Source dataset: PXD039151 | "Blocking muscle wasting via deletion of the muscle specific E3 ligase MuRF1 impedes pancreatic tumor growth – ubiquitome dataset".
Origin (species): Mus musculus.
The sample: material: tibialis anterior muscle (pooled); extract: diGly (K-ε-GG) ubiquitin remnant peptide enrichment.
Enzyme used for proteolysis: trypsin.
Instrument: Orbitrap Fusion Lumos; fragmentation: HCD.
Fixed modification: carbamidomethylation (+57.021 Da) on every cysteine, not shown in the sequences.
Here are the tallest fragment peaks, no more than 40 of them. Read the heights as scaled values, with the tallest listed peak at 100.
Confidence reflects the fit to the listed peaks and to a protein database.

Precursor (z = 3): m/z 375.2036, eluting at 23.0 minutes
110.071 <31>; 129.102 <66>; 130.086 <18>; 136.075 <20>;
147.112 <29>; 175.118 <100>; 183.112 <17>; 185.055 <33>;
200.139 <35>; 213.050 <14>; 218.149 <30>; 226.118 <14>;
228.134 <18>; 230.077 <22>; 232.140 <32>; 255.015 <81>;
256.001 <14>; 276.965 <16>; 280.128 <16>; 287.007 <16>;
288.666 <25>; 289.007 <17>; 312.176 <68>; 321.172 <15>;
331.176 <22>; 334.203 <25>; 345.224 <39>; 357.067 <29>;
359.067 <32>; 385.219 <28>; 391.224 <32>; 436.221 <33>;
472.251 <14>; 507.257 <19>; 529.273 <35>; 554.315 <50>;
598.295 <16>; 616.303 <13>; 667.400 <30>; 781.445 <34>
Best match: DNINLK[GG]HR
Confidence in the match: 99%
Mass error: -0.4 ppm; Share of listed intensity explained: 34%; Source protein: Titin (Ttn, A2ASS6); Measured neutral mass: 1122.589 Da; Order taken from the database: D1-N2
Marked peaks: [(110.07, "imm. H"), (175.12, "y1"), (213.05, "b2-NH3"), (230.08, "b2"), (312.18, "y2"), (334.20, "y4++"), (391.22, "y5++"), (554.32, "y3"), (667.40, "y4"), (781.45, "y5")]